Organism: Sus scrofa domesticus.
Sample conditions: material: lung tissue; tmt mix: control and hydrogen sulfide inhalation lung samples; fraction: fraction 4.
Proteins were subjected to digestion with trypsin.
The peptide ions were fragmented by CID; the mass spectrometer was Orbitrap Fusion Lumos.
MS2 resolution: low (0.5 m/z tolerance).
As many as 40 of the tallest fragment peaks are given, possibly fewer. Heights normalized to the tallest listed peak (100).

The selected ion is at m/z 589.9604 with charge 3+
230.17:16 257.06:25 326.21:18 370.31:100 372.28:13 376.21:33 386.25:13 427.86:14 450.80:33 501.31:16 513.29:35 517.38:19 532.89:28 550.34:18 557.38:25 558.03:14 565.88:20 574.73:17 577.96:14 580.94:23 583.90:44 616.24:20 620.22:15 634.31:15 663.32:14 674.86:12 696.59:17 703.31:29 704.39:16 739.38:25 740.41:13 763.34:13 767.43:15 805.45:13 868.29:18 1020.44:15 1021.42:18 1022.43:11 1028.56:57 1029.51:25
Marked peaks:
ion	m/z
b4++	386.25
b5++	450.80
b6++	501.31
b7-H2O++	565.88
b7++	574.73
parent-H2O+++	583.90
y5+	620.22
b3+	634.31
b9++	674.86
y6+	767.43
y7+	868.29
Match: [TMT6plex]-LQYHETFAEMNR (near certain)
Molecular formula: C75[13C]4H119N20[15N]O23S; Error: -1.1 ppm; Explained intensity: 24%; Bond coverage: 6 of 11; Measured neutral mass: 1766.859 Da